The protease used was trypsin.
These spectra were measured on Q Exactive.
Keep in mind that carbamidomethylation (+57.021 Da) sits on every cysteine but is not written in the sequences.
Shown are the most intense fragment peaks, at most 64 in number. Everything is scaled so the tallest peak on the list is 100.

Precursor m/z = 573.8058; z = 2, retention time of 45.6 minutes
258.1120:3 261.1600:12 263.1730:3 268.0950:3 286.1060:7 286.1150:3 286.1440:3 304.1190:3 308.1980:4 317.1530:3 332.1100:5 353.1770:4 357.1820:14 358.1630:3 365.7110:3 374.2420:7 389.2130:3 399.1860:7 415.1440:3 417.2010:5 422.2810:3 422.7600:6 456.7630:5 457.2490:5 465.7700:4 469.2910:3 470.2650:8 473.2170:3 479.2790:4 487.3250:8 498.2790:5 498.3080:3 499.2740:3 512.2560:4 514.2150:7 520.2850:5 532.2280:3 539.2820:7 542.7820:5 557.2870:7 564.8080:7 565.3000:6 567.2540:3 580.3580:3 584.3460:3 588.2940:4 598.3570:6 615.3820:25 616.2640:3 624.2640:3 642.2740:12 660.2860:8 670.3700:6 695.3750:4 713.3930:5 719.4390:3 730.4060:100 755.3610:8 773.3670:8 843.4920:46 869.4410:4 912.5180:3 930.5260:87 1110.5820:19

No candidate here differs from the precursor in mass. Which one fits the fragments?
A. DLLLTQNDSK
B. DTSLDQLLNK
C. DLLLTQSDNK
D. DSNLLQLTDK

B, sequence DTSLDQLLNK.

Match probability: 0.99
Annotation: 261.1600 (y2), 374.2420 (y3), 487.3250 (y4), 615.3820 (y5), 308.1980 (y5^2), 730.4060 (y6), 365.7110 (y6^2), 843.4920 (y7), 930.5260 (y8), 465.7700 (y8^2), 304.1190 (b3), 417.2010 (b4), 532.2280 (b5), 660.2860 (b6), 773.3670 (b7), 598.3570 (y5-NH3), 713.3930 (y6-NH3), 912.5180 (y8-H2O), 456.7630 (y8-H2O^2), 457.2490 (y8-NH3^2), 286.1060 (b3-H2O), 399.1860 (b4-H2O), 514.2150 (b5-H2O), 642.2740 (b6-H2O), 755.3610 (b7-H2O), 869.4410 (b8-NH3), 564.8080 (p-H2O^2), 565.3000 (p-NH3^2), 357.1820 (internal LDQ), 470.2650 (internal LDQL)